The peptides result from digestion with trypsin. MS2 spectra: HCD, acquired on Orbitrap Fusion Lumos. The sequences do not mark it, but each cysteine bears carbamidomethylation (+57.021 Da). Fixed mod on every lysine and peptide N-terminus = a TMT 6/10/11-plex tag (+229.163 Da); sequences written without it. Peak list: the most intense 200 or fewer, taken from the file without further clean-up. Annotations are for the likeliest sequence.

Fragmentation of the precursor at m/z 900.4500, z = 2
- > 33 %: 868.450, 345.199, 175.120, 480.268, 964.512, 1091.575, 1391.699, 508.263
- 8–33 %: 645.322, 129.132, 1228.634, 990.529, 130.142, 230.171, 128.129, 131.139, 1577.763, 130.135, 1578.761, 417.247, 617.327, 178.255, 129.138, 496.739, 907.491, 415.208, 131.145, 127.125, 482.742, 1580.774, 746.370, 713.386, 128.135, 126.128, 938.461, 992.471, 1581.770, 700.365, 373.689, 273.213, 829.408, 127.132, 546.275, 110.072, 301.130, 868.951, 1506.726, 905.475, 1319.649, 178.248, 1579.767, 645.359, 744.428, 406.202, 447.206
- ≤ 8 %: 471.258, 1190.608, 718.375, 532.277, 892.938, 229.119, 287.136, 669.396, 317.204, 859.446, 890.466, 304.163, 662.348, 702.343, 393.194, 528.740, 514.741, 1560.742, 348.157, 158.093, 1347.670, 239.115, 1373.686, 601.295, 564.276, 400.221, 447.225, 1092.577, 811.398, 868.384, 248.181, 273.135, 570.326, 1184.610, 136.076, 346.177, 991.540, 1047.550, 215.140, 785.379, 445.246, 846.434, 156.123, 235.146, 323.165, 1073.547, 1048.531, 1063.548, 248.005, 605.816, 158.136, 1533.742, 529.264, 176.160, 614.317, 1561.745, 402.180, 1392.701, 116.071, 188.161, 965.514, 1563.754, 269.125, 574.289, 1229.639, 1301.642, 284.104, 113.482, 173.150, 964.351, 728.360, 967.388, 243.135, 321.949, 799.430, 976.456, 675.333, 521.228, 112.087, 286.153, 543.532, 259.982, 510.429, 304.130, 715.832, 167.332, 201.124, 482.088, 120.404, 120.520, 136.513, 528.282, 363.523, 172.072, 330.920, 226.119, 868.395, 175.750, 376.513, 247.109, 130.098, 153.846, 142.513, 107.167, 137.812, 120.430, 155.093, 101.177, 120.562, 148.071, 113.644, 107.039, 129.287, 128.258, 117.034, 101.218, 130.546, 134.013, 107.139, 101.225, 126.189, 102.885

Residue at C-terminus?
The residue is arginine (R).

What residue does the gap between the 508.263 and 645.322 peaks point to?
The difference is 137.059, which corresponds to histidine (H), residue mass 137.059.

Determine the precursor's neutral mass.
By the relation M = (m/z − 1.00728) × 2, M is 1798.885 Da.

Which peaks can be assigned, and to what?
175.120: y1, 304.163: y2, 417.247: y3, 645.359: y5, 744.428: y6, 907.491: y7, 728.360: y11 2+, 345.199: b1, 508.263: b2, 645.322: b3, 746.370: b4, 528.740: b6 2+, 158.093: y1-NH3, 286.153: y2-H2O, 287.136: y2-NH3, 400.221: y3-NH3, 528.282: y4-H2O, 529.264: y4-NH3, 890.466: y7-NH3, 445.246: y7-H2O 2+, 990.529: y8-CH4SO, 1091.575: y9-CH4SO, 1228.634: y10-CH4SO, 1391.699: y11-CH4SO, 829.408: b5-CH4SO, 992.471: b6-CH4SO, 1190.608: b8-CH4SO, 1319.649: b9-CH4SO, 317.204: a1, 480.268: a2, 617.327: a3, 718.375: a4, 868.450: precursor-CH4SO 2+, 402.180: int YHT, 110.072: imm H, 112.087: imm R-NH3, 136.076: imm Y, 230.171: cleaved tag, 126.128: tag reporter, 127.125: tag reporter, 127.132: tag reporter, 128.129: tag reporter, 128.135: tag reporter, 129.132: tag reporter, 129.138: tag reporter, 130.135: tag reporter, 130.142: tag reporter, 131.139: tag reporter, 131.145: tag reporter, 868.951: precursor-CH4SO 2+ isotope, 991.540: y8-CH4SO isotope, 1092.577: y9-CH4SO isotope, 1229.639: y10-CH4SO isotope, 1392.701: y11-CH4SO isotope

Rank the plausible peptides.
DYHTM(ox)YVVEIER (99%)